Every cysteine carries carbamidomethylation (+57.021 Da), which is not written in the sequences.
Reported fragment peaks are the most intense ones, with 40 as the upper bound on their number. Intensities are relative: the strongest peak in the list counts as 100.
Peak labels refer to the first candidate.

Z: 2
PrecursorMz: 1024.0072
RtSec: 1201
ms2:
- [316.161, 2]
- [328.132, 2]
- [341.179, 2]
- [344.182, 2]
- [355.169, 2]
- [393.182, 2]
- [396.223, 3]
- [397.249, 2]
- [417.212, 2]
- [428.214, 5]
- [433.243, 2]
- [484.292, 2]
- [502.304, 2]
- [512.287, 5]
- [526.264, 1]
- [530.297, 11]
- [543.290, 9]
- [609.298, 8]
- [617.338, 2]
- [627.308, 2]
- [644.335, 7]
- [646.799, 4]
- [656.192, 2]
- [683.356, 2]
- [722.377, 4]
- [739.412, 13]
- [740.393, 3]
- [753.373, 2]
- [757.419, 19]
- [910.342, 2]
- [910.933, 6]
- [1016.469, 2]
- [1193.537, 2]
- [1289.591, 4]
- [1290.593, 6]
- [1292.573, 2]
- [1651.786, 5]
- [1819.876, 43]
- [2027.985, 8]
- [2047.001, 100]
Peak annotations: 396.223: b4, 417.212: internal PAFT, 433.243: internal AFTL, 526.264: b5-NH3, 530.297: internal PAFTL, 543.290: b5, 627.308: b6-NH3, 644.335: b6, 739.412: b7-H2O, 740.393: b7-NH3, 757.419: b7, 1193.537: y10, 1290.593: y11, 1651.786: y14, 1819.876: y16, 2047.001: precursor
Suggested sequence: QVPAFTLPANCQDTVVMR
P(correct): 90%
Close rivals: nothing close
PTMs: only the fixed ones
Precursor mass error: -1.4 ppm
Explained intensity: 75%
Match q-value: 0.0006
Protein match: Glutamate decarboxylase (Amuc_0372, B2UN99)
Protein positions: 403-420
Observed mass: 2046.000 Da

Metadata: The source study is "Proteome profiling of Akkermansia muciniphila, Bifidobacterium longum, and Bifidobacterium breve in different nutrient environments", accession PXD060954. The sample was prepared from Akkermansia muciniphila ATCC BAA-835. The digest was prepared with trypsin. Recorded on timsTOF Pro.